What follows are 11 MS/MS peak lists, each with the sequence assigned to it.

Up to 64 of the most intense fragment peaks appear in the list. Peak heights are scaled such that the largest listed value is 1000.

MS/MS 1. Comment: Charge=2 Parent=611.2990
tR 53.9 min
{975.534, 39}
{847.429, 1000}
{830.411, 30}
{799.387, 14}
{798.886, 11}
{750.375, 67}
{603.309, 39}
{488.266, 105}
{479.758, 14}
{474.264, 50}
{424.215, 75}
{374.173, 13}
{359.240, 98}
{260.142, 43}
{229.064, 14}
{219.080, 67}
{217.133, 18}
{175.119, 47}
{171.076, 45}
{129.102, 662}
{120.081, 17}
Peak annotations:
F immonium 120.08
y1 175.12
a2 219.08
b2-H2O 229.06
internal MK 260.14
y3 359.24
internal PFE 374.17
y7++ 424.22
y4 474.26
y8++ 488.27
y5 603.31
y6 750.38
y7-NH3 830.41
y7 847.43
Candidate: DMKPFEDALR [confident]

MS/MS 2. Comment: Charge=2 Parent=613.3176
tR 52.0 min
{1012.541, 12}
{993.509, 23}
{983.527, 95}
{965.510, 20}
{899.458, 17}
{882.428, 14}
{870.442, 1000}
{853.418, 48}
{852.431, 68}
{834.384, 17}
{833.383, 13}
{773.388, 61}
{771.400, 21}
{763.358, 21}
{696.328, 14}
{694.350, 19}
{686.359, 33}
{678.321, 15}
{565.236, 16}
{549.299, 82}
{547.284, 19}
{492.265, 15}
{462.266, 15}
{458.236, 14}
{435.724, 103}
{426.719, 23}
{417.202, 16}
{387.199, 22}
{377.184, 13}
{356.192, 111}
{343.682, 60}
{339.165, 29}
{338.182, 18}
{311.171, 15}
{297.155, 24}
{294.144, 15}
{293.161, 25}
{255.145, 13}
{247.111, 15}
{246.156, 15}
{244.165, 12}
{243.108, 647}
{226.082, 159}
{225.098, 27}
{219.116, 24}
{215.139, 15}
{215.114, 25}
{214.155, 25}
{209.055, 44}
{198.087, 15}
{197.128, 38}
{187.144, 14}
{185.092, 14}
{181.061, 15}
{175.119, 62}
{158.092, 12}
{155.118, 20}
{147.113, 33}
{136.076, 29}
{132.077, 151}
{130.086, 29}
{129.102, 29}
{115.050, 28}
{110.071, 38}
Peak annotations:
H immonium 110.07
y1-NH3 158.09
y1 175.12
internal PS 185.09
a2 215.11
b2-H2O 225.10
b2-NH3 226.08
b2 243.11
b3-H2O 338.18
b3-NH3 339.17
y6++ 343.68
b3 356.19
y7++ 387.20
b8-H2O++ 417.20
y8-H2O++ 426.72
y8++ 435.72
y4 462.27
y9++ 492.27
y5 549.30
y6 686.36
y7 773.39
b8-H2O 833.38
y8-H2O 852.43
y8-NH3 853.42
y8 870.44
y9-H2O 965.51
y9 983.53
Candidate: NQIPSHSSSIR [confident]

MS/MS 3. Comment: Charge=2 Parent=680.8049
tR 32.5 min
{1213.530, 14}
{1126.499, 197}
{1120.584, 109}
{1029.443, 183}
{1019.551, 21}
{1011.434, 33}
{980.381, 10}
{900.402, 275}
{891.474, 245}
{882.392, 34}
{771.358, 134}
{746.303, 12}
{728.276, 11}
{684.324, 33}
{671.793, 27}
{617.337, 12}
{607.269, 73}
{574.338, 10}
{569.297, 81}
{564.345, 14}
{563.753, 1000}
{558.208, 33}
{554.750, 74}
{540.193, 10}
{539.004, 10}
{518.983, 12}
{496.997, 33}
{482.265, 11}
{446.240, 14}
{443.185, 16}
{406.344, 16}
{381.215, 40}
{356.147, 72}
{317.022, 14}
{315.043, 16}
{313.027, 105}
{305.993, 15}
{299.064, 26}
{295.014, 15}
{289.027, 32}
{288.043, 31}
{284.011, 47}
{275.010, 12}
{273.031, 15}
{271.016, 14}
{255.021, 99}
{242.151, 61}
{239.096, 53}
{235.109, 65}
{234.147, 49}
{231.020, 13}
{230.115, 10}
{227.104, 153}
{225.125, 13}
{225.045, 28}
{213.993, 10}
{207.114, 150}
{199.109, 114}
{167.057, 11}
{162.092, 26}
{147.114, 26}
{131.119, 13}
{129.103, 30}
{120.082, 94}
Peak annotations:
F immonium 120.08
y1-H2O 129.10
y1 147.11
internal PE-CO 199.11
a2 207.11
internal PE 227.10
y2 234.15
b2 235.11
internal PEE 356.15
y3 381.22
y4 482.27
y10-H2O++ 554.75
internal PEESD 558.21
y10++ 563.75
y5 569.30
y11++ 607.27
precursor-H2O++ 671.79
y6 684.32
y7 771.36
y8-H2O 882.39
y8 900.40
y9-H2O 1011.43
y9 1029.44
y10 1126.50
y11 1213.53
Candidate: FSPEESDSTFSK [confident]

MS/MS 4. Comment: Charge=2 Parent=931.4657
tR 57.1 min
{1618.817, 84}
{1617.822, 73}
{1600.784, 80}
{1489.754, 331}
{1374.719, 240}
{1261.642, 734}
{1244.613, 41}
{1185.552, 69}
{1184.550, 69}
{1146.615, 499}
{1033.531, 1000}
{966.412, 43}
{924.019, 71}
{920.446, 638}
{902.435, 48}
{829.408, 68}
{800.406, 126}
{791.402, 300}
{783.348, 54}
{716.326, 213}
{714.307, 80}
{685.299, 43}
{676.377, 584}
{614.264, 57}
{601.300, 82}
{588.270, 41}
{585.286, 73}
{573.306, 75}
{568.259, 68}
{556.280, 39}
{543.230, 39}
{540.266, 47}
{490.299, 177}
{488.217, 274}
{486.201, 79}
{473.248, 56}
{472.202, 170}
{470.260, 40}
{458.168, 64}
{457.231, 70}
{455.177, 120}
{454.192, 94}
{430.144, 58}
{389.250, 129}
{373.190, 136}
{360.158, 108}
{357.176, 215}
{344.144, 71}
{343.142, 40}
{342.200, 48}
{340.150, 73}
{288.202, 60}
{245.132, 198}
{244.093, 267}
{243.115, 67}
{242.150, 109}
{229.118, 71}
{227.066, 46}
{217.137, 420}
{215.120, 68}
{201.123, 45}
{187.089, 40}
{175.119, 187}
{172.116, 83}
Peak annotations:
y1 175.12
internal DL-CO 201.12
a2 217.14
internal DL 229.12
internal LQ 242.15
internal QD 244.09
b2 245.13
y2 288.20
internal LDI 342.20
internal DLD 344.14
internal LQD 357.18
b3 373.19
y3 389.25
internal DLDI 457.23
internal LQDL 470.26
internal QDLD 472.20
b4 488.22
y4 490.30
a5 573.31
b5 601.30
y5 676.38
b6 716.33
y6 791.40
y13-H2O++ 800.41
b7 829.41
y7-H2O 902.44
y7 920.45
y8 1033.53
y9 1146.62
y10-NH3 1244.61
y10 1261.64
y11 1374.72
y12 1489.75
y13-NH3 1600.78
y13 1617.82
y13 isotope 1618.82
Candidate: MLQDLDILEDWTTIR [probable]

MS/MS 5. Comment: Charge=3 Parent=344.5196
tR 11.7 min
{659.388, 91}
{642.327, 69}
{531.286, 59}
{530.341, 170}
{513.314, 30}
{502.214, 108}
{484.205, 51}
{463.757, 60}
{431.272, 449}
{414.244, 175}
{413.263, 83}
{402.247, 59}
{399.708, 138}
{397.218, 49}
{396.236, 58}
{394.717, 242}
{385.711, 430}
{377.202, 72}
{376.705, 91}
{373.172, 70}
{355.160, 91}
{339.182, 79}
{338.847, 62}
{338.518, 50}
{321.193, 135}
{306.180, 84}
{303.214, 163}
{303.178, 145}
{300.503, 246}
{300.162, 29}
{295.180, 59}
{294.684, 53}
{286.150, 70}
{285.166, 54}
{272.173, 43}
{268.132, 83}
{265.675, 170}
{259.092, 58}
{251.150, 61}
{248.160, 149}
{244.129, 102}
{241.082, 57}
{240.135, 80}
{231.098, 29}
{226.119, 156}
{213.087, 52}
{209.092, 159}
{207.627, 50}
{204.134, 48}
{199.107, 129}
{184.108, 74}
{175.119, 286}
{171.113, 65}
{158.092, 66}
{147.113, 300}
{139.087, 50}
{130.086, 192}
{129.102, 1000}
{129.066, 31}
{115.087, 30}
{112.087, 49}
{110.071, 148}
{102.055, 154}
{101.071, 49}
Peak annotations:
Q immonium 101.07
E immonium 102.06
R-NH3 immonium 112.09
y1-H2O 129.10
y1-NH3 130.09
y1 147.11
y3-NH3++ 207.63
b2-H2O 226.12
internal EE-CO 231.10
internal EE-H2O 241.08
b2 244.13
internal EE 259.09
y4++ 265.68
internal QR 285.17
y2 303.21
y7+++ 306.18
y5-H2O++ 321.19
precursor-H2O+++ 338.52
precursor-NH3+++ 338.85
precursor-NH3+++ isotope 339.18
b3-H2O 355.16
b3 373.17
y6-H2O++ 385.71
y6++ 394.72
y3-H2O 413.26
y3-NH3 414.24
y3 431.27
b4-H2O 484.21
b4 502.21
y4-NH3 513.31
y4 530.34
y5 659.39
Candidate: DKEEVQRK [confident]

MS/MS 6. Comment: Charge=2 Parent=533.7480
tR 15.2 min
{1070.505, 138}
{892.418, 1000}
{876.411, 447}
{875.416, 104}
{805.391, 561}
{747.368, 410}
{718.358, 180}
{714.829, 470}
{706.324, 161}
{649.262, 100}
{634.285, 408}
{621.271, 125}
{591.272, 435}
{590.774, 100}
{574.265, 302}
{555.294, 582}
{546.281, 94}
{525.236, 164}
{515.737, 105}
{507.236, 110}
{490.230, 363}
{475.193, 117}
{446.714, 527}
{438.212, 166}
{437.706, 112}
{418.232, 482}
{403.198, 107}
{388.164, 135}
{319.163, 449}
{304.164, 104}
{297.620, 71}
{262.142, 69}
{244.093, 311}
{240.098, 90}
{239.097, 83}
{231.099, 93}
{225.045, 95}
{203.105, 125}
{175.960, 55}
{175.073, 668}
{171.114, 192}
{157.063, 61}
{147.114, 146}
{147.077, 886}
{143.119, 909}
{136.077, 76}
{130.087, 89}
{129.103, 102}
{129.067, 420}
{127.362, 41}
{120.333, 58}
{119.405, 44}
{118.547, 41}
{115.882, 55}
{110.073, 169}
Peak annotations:
H immonium 110.07
y1-H2O 129.10
y1-NH3 130.09
Y immonium 136.08
a2 147.08
y1 147.11
b2-H2O 157.06
b2 175.07
b3-H2O 244.09
y2 262.14
y3 319.16
internal SYH 388.16
y7++ 403.20
y4 418.23
y8-H2O++ 437.71
y8++ 446.71
internal SSYH 475.19
y9++ 490.23
precursor-NH3++ 525.24
y5 555.29
a6 621.27
b6 649.26
y6 718.36
y7 805.39
y8 892.42
Candidate: SSSSYHVGDK [confident]

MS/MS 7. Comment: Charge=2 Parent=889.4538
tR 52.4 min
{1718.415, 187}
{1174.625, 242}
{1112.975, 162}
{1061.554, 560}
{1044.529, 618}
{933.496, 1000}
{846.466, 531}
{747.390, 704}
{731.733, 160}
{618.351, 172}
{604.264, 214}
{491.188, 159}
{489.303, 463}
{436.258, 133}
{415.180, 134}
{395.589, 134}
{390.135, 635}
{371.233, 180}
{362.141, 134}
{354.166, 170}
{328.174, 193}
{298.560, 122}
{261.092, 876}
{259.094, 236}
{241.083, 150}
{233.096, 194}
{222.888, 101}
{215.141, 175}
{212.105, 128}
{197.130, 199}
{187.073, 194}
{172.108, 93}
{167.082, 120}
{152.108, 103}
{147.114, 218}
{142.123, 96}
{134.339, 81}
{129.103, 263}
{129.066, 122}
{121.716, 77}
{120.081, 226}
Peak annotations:
y1-H2O 129.10
y1 147.11
b2-H2O 197.13
b2 215.14
internal TM 233.10
internal EE-H2O 241.08
internal EE 259.09
internal ME 261.09
b3-H2O 328.17
internal TME 362.14
y3-NH3 371.23
internal MEE 390.14
y4 489.30
internal TMEE 491.19
b5 604.26
y5 618.35
y6 747.39
y7 846.47
y8 933.50
y9-NH3 1044.53
y9 1061.55
y10 1174.63
Candidate: LTMEEIQSVEETQIK [confident]

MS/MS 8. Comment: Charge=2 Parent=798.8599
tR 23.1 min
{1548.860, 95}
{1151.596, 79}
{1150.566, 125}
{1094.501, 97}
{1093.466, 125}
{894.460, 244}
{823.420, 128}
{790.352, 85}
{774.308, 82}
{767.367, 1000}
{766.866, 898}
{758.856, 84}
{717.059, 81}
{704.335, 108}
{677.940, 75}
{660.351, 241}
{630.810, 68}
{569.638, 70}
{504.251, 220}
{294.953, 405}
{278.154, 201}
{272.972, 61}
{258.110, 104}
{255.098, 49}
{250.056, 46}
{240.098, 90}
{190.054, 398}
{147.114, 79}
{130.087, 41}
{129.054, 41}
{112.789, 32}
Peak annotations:
y1-NH3 130.09
y1 147.11
b1 190.05
b2-CH4SO 255.10
y2 278.15
y4 504.25
y10-H2O++ 630.81
y5 660.35
y11++ 704.34
precursor-CH4SO++ 766.87
precursor-CH4SO++ isotope 767.37
b6 774.31
precursor-NH3++ 790.35
y6 823.42
y7 894.46
b8 1093.47
y9 1150.57
Candidate: [Acetyl]-M[Oxidation]EQQQAYRPEMK [confident]

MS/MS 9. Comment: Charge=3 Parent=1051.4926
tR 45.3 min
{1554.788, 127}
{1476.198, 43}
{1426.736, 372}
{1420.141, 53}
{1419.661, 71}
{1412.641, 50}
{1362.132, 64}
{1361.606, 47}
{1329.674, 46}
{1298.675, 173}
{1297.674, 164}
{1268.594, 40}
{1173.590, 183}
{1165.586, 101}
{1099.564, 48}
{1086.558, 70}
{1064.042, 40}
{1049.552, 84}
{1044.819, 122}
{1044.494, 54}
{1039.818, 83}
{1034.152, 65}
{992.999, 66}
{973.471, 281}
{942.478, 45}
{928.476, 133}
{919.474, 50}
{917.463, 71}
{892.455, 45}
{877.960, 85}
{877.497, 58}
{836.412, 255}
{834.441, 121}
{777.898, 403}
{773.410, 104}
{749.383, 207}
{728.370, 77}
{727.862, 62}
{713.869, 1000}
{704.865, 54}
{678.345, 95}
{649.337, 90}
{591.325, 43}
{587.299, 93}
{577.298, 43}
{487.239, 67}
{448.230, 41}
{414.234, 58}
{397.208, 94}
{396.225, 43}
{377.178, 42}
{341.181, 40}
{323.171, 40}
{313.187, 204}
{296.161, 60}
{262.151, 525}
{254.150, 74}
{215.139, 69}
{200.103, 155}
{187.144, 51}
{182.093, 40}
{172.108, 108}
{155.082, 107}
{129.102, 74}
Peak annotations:
internal PG 155.08
internal LT-CO 187.14
internal LT 215.14
internal PGV 254.15
y2 262.15
internal PGVS 341.18
y3 377.18
y9++ 487.24
y5 577.30
y11++ 587.30
internal PGVSIH 591.33
y6 678.35
y14-H2O++ 704.87
y14++ 713.87
y7 749.38
y16++ 777.90
y17++ 834.44
y8 836.41
y18++ 877.96
y19-H2O++ 919.47
y19++ 928.48
y9 973.47
y20++ 993.00
y21++ 1049.55
y10 1086.56
y11 1173.59
y13 1329.67
y27++ 1412.64
y14 1426.74
y16 1554.79
Candidate: [Carbamyl]-ALTSC[Carbamidomethyl]GFDC[Carbamidomethyl]LETSIGAPGVSIHSATSLDSR [confident]

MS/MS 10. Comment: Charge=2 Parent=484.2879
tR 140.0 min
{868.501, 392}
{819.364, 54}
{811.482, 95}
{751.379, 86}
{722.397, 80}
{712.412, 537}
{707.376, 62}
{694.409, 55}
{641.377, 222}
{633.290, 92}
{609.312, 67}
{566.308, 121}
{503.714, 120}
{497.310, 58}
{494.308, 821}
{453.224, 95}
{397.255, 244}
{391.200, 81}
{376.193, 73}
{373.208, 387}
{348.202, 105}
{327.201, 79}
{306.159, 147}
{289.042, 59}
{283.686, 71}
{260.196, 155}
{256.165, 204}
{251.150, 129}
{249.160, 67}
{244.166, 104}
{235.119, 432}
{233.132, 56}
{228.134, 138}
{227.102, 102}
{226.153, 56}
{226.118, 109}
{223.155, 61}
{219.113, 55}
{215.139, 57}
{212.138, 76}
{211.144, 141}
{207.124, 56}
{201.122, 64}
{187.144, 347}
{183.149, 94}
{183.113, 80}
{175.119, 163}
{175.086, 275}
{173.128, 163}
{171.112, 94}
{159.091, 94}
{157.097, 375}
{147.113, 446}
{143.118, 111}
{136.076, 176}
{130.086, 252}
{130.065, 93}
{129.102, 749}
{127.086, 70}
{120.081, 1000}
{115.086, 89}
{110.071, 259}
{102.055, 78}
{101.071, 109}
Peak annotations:
H immonium 110.07
F immonium 120.08
a2 129.10
y1-NH3 130.09
internal VA-CO 143.12
y1 147.11
b2 157.10
internal VA 171.11
internal PH-CO 207.12
internal AF 219.11
internal HI-CO 223.16
internal GVA 228.13
internal PH 235.12
internal HI 251.15
b3 256.17
y2 260.20
b4 327.20
internal PHI 348.20
y3 397.26
internal AFPH 453.22
y4 494.31
y5 641.38
y6 712.41
y7 811.48
y8 868.50
Candidate: VGVAFPHIK [confident]

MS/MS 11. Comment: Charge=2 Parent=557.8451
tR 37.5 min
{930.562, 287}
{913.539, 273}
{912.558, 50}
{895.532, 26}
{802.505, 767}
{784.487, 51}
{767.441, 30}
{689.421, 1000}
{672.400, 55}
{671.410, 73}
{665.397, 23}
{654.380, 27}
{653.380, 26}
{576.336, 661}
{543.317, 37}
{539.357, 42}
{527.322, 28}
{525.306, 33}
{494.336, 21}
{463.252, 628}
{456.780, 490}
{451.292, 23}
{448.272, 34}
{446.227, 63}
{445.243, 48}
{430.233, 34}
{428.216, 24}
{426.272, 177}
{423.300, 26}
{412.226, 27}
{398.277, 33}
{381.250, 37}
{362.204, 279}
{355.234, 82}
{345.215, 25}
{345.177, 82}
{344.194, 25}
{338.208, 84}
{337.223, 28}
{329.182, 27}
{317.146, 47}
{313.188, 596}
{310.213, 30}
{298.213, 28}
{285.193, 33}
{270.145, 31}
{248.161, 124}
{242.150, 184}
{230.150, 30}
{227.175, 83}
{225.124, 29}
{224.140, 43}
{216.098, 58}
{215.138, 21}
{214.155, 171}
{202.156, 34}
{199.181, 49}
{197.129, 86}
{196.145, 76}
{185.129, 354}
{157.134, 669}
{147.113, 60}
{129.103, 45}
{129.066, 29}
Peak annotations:
y1-H2O 129.10
y1 147.11
a2 157.13
b2 185.13
internal LT-H2O 197.13
internal IL-CO 199.18
internal LQ-CO 214.16
internal LT 215.14
internal TN 216.10
internal IL 227.18
y2-H2O 230.15
internal LQ 242.15
y2 248.16
a3 285.19
b3 313.19
internal TNT 317.15
internal LTN 329.18
y3-H2O 344.19
y3-NH3 345.18
y6++ 345.22
internal LQI 355.23
y3 362.20
a4 398.28
b4 426.27
internal LTNT 430.23
y4-H2O 445.24
y4-NH3 446.23
y8-H2O++ 456.78
y4 463.25
b5 539.36
y5 576.34
y6-H2O 671.41
y6-NH3 672.40
y6 689.42
y7-H2O 784.49
y7 802.51
y8-H2O 912.56
y8-NH3 913.54
y8 930.56
Candidate: ALQILLTNTK [confident]

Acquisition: The analysed material came from Homo sapiens. Which fragmentation method? HCD.